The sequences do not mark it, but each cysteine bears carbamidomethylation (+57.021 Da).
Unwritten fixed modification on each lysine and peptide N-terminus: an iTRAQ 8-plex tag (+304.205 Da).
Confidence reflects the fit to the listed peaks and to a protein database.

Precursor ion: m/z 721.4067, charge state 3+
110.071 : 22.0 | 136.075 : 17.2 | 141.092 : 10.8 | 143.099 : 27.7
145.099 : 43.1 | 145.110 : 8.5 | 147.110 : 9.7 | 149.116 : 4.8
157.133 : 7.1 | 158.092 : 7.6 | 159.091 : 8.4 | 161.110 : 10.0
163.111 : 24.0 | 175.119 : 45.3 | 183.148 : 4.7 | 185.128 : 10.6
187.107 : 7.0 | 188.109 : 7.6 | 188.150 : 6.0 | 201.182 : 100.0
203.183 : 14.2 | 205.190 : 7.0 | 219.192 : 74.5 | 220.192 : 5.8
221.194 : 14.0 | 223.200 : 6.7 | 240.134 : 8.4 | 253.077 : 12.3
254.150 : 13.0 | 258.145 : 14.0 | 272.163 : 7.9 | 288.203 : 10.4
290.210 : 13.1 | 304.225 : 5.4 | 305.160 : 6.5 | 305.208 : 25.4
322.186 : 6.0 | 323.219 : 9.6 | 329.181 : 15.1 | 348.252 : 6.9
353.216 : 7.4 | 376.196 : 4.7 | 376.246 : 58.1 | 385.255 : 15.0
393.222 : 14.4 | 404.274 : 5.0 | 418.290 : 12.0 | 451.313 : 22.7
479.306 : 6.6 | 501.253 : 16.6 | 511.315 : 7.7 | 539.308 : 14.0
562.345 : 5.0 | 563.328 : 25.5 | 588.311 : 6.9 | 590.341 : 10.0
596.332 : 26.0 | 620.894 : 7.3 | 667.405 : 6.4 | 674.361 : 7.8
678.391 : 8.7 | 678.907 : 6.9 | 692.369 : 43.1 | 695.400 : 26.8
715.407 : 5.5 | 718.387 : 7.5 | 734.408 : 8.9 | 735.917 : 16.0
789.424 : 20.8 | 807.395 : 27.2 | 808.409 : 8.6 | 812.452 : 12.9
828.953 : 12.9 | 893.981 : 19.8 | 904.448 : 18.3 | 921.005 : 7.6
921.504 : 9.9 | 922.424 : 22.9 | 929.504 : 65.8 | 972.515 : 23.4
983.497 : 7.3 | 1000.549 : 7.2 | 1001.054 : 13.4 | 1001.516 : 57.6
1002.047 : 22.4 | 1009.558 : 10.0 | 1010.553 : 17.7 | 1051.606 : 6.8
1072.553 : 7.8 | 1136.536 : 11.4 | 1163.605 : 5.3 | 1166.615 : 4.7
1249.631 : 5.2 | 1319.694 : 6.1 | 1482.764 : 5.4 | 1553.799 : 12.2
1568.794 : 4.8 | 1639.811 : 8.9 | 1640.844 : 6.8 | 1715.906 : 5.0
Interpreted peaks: 136.075 [Y immonium]; 158.092 [y1-NH3]; 175.119 [y1]; 305.160 [y2-NH3]; 305.208 [intact tag]; 322.186 [y2]; 348.252 [a1]; 376.196 [y3-NH3]; 376.246 [b1]; 393.222 [y3]; 511.315 [a2]; 539.308 [b2]; 563.328 [y5]; 596.332 [b3]; 620.894 [b6++]; 667.405 [a4]; 674.361 [y6-H2O]; 692.369 [y6]; 695.400 [b4]; 715.407 [precursor-H2O+++]; 734.408 [y10++]; 735.917 [b8++]; 807.395 [y7]; 812.452 [y12++]; 828.953 [b10++]; 893.981 [y13++]; 921.005 [b12++]; 921.504 [b12++ 13C]; 922.424 [y8]
Candidate sequences:
1) AYGVLKDDEGIAFR, 99%
Modifications: only the fixed ones | Molecular formula: C84[13C]14H156N24[15N]2O28 | Calculated monoisotopic mass: 2161.1993 Da | Precursor mass error: -0.5 ppm | Share of listed intensity explained: 33% | Backbone bonds with an ion: 12 of 13 | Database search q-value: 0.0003 | Observed mass: 2161.198 Da

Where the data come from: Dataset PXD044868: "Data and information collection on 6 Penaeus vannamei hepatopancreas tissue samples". The sample derives from Penaeus vannamei. Sample conditions: material: hepatopancreas; treatment: white spot syndrome virus infection; time: 12 h post infection. Proteins were subjected to digestion with trypsin. Analysis was carried out on Q Exactive HF.